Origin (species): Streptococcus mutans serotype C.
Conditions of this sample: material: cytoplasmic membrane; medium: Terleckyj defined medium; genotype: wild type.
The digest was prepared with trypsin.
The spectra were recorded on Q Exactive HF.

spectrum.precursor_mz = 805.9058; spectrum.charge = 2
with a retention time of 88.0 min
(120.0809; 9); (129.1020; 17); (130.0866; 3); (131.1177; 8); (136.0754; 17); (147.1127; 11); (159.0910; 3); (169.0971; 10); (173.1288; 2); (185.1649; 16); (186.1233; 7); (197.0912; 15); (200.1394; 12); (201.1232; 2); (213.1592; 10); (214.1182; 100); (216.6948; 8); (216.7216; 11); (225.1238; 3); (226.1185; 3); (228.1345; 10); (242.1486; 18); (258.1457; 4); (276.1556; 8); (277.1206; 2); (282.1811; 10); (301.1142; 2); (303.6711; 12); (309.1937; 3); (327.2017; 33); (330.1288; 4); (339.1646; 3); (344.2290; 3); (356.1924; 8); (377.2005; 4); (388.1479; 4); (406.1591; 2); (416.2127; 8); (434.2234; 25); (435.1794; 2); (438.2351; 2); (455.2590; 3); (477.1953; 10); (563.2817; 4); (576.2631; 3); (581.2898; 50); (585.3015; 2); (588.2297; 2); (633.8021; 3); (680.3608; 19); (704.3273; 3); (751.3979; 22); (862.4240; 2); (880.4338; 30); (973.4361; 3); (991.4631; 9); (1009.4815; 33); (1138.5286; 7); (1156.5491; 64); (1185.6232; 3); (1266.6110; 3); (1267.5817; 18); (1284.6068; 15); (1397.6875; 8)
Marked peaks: 147.1127 y1 | 276.1556 y2 | 377.2005 y3 | 434.2234 y4 | 581.2898 y5 | 680.3608 y6 | 751.3979 y7 | 880.4338 y8 | 1009.4815 y9 | 1156.5491 y10 | 1284.6068 y11 | 1397.6875 y12 | 214.1182 b2 | 327.2017 b3 | 455.2590 b4 | 129.1020 y1-H2O | 130.0866 y1-NH3 | 258.1457 y2-H2O | 416.2127 y4-H2O | 563.2817 y5-H2O | 862.4240 y8-H2O | 991.4631 y9-H2O | 1138.5286 y10-H2O | 1266.6110 y11-H2O | 1267.5817 y11-NH3 | 633.8021 y11-H2O^2+ | 197.0912 b2-NH3 | 309.1937 b3-H2O | 438.2351 b4-NH3 | 585.3015 b5-NH3 | 186.1233 a2 | 200.1394 internal NL-CO | 228.1345 internal NL | 242.1486 internal LQ | 330.1288 internal EEA | 356.1924 internal NLQ | 388.1479 internal FEE-H2O | 406.1591 internal FEE | 477.1953 internal FEEA | 120.0809 imm F
Best match: VNLQFEEAVFGTEK
Confidence: 0.99
Modifications: none
Chemical formula: C73H111N17O24
Theoretical neutral mass: 1609.7988 Da
Mass error: -1.1 ppm
Explained intensity: 81%
Cleavages seen: 12 of 13
Protein: Chaperone protein DnaJ (dnaJ, Q8DWH2)
Observed mass: 1609.797 Da
Residues whose order the peaks leave open: V1-N2